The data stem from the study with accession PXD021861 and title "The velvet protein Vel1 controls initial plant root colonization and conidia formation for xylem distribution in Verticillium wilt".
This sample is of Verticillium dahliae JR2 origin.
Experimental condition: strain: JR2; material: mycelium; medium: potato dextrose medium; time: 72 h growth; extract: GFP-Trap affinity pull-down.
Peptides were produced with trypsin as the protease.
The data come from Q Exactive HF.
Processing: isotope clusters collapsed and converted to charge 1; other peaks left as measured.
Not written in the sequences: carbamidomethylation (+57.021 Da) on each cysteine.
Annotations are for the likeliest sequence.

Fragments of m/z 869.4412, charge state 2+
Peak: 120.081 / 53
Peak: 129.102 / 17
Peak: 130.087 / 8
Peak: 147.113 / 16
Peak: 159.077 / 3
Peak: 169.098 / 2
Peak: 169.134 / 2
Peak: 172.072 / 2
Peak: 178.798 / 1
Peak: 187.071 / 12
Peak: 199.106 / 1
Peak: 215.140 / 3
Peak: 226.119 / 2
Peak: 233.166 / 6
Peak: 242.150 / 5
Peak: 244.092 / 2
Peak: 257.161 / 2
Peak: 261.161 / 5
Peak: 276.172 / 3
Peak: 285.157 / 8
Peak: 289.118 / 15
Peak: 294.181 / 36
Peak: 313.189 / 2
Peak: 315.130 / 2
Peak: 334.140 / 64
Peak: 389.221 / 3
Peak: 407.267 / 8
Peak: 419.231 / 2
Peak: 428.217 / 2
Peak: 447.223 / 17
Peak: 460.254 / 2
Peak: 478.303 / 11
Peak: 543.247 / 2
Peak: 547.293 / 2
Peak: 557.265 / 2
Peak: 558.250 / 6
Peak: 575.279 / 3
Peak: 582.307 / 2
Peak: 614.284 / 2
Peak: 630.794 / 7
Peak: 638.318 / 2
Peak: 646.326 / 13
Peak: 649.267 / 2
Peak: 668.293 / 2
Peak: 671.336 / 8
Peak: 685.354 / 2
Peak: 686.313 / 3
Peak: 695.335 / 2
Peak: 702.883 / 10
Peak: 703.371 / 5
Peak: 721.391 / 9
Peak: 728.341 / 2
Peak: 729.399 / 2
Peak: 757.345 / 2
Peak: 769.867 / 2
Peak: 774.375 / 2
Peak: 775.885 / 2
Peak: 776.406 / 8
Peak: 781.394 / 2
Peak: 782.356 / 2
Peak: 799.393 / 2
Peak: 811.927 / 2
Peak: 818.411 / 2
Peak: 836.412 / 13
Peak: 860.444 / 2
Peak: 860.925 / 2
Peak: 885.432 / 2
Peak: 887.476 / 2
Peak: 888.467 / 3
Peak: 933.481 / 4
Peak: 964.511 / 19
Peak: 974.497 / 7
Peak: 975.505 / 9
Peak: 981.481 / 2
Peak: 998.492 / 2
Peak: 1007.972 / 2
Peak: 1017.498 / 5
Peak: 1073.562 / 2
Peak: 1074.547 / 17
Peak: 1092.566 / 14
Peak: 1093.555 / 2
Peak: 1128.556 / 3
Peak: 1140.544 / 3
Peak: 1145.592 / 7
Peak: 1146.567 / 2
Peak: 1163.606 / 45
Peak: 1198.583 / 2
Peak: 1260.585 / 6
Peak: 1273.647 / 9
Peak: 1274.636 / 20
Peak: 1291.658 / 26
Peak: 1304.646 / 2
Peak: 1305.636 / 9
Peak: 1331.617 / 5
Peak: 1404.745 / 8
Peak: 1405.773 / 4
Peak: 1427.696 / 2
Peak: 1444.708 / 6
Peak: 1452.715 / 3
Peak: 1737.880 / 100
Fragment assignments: 1737.880 precursor; 334.140 b3; 120.081 imm. F; 1163.606 y10; 294.181 y2; 1291.658 y11; 1274.636 y11-NH3; 964.511 y8; 1074.547 y9-H2O; 129.102 y1-H2O; 447.223 b4; 147.113 y1; 1092.566 y9; 836.412 y7; 646.326 b6; 187.071 b2; 478.303 y4; 702.883 y12^2; 721.391 y6; 1273.647 y11-H2O; 1404.745 y12; 130.087 y1-NH3; 407.267 y3; 776.406 y13^2; 1145.592 y10-H2O; 630.794 b11^2; 558.250 b5-NH3; 1260.585 b11; 1444.708 b13; 233.166 internal FL-CO; 1331.617 b12; 703.371 y6-H2O; 1017.498 b9; 261.161 internal FL; 242.150 internal LQ; 575.279 b5; 389.221 internal FLQ; 159.077 a2; 276.172 y2-H2O; 860.444 precursor-H2O^2; 818.411 y7-H2O; 1146.567 y10-NH3; 811.927 y14^2; 257.161 internal QK; 244.092 internal NE; 757.345 b7-NH3; 860.925 precursor-NH3^2; 313.189 internal LQA; 774.375 b7; 1427.696 b13-NH3; 557.265 b5-H2O; 419.231 a4; 582.307 y10^2; 315.130 internal NEA; 428.217 internal NEAL; 460.254 internal AFLQ
Likeliest peptide: DAFLQAQKDNEALFK (0.99)
Mods: none; Calculated mass: 1736.8733 Da; Precursor error: -3.2 ppm; Explained intensity: 83%; Bond coverage: 13 of 14; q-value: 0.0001; Order not fixed by the main ion series: N10-E11